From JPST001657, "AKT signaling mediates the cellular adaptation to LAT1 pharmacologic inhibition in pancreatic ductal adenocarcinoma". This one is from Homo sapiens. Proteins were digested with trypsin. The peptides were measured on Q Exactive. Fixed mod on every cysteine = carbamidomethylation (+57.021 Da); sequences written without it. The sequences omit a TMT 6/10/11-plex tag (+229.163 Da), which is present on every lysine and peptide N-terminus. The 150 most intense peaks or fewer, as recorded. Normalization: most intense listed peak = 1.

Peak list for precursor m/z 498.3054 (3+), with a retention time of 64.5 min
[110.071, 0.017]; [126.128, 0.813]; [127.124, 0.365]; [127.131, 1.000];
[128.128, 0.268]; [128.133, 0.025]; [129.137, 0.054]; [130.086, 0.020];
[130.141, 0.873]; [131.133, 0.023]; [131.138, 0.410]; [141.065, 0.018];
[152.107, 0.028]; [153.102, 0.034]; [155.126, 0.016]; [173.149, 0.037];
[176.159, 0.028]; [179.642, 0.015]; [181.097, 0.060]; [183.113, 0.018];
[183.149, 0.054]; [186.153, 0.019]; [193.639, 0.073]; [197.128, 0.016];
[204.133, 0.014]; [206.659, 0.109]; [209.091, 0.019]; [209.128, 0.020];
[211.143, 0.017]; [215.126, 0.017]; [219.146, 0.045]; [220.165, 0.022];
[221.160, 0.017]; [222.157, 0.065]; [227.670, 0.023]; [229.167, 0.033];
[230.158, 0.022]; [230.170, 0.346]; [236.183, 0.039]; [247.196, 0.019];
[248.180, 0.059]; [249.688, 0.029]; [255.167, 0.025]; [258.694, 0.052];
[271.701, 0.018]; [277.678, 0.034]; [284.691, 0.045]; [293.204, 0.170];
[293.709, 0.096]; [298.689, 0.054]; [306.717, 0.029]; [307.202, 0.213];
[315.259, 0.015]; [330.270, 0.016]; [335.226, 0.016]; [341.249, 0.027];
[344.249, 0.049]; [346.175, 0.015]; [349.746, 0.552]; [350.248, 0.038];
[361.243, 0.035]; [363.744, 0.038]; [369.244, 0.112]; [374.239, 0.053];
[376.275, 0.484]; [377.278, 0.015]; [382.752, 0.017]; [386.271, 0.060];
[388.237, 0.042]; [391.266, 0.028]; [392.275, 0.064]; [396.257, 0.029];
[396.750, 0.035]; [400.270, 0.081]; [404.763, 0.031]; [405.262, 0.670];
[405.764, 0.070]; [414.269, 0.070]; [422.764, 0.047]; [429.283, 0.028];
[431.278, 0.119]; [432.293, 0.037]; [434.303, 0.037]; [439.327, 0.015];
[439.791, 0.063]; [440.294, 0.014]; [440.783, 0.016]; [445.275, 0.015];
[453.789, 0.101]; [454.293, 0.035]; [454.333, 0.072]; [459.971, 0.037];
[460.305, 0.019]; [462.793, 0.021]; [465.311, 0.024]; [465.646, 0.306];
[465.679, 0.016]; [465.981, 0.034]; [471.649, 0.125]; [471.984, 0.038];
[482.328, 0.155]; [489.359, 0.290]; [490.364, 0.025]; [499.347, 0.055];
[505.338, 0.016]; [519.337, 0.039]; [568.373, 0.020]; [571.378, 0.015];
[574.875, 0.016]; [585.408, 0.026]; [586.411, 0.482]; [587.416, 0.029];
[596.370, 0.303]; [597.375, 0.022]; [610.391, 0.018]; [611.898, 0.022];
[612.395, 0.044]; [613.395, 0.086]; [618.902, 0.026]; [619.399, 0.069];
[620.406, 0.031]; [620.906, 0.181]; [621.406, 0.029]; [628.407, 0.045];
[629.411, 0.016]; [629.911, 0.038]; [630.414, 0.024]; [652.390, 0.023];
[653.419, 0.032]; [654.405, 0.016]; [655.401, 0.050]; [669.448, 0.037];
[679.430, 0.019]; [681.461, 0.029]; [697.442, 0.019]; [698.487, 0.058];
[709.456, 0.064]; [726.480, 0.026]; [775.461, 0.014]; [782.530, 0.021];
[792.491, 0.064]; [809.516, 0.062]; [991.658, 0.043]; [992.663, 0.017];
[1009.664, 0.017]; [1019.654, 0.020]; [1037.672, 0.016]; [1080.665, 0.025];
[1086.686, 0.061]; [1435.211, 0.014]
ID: RINLT(+79.97)PLK
Assignment confidence: high
Other possibilities: none in contention
Modifications: phosphorylation on T5; Calculated monoisotopic mass: 1491.8944 Da; Mass error: -0.0 ppm; Intensity explained: 64%; Backbone bonds with an ion: 6 of 7; Protein match: Chromatin assembly factor 1 subunit B (CHAF1B, Q13112); Protein positions: 499-506
Peak annotations:
376.275: y1 +K
489.359: y2 +L
586.411: y3 +P
386.271: b1 +R
193.639: b1 2+
613.395: b3 +IN
307.202: b3 2+
726.480: b4 +L
363.744: b4 2+
669.448: y4-H3PO4
335.226: y4-H3PO4 2+
782.530: y5-H3PO4
1009.664: y7-H3PO4
505.338: y7-H3PO4 2+
482.328: b2-NH3
596.370: b3-NH3
298.689: b3-NH3 2+
709.456: b4-NH3
809.516: b5-H3PO4
405.262: b5-H3PO4 2+
453.789: b6-H3PO4 2+
1019.654: b7-H3PO4
585.408: a3
698.487: a4
465.646: parent-H3PO4 3+
183.149: int. PL-CO
211.143: int. PL
230.170: whole tag
126.128: tag reporter
127.124: tag reporter
127.131: tag reporter
128.128: tag reporter
128.133: tag reporter
129.137: tag reporter
130.141: tag reporter
131.133: tag reporter
131.138: tag reporter
377.278: y1 iso1
405.764: b5-H3PO4 2+ iso1
454.293: b6-H3PO4 2+ iso1
465.981: parent-H3PO4 3+ iso1
490.364: y2 iso1
587.416: y3 iso1
597.375: b3-NH3 iso1